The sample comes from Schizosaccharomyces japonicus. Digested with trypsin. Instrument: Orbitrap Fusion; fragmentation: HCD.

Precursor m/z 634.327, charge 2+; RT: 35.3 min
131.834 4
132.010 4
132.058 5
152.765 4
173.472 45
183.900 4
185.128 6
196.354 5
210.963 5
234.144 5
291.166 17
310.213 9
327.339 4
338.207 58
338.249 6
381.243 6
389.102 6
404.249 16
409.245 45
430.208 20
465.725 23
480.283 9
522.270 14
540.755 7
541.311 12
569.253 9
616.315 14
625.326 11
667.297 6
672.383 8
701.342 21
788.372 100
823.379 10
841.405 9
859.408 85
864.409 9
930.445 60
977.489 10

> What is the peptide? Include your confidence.
(pyro)-QLLAASC(cam)HIGSK (confidence 0.99)

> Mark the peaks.
y2 +SK 234.14; y3 +G 291.17; y4 +I 404.25; y5 +H 541.31; y6 +C(cam) 701.34; y7 +S 788.37; y8 +A 859.41; y8^2+ 430.21; y9 +A 930.45; y9^2+ 465.73; y10^2+ +L 522.27; b3 +(pyro)-QLL 338.21; b4 +A 409.25; b5 +A 480.28; b8 +SC(cam)H 864.41; b9 +I 977.49; y8-H2O 841.41; a3 310.21; precursor-H2O^2+ 625.33; internal-LA 185.13

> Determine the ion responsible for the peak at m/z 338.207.
m/z 338.207 is assigned as b3, that is, the first 3 residues (QLL), charge 1+.